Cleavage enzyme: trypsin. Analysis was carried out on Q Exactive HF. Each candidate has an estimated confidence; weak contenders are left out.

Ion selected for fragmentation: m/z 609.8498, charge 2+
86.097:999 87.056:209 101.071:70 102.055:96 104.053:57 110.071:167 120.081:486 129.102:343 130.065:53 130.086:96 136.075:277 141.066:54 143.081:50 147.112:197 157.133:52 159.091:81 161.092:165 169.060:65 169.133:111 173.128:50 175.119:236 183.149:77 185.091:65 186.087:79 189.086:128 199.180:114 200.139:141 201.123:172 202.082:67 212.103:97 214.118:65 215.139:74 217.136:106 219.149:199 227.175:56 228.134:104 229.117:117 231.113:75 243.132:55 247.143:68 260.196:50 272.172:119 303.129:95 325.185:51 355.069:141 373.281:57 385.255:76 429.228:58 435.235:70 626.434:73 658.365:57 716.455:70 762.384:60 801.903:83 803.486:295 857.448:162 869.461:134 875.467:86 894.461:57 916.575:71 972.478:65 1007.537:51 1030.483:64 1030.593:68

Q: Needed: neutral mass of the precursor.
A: Applying (m/z − 1.00728) × 2 yields 1217.685 Da.

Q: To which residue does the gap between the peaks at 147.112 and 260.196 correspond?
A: The match is leucine or isoleucine (L/I): gap 113.084, residue mass 113.084.

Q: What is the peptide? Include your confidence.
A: TSNLSTLELLK - 99%

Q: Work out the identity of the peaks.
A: 86.10 is immonium L/I | 87.06 is immonium N | 102.06 is immonium E | 129.10 is y1-H2O | 130.09 is y1-NH3 | 147.11 is y1 | 161.09 is a2 | 189.09 is b2 | 260.20 is y2 | 303.13 is b3 | 373.28 is y3 | 716.46 is y6 | 803.49 is y7 | 916.58 is y8

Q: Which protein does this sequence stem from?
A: Large ribosomal subunit protein mL53 (A0A7M6UMX2), residues 96 to 106.

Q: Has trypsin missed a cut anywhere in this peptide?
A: Zero missed sites.

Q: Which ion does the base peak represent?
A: Ion: immonium L/I. m/z: 86.097. Corresponds to the immonium ion of leucine or isoleucine.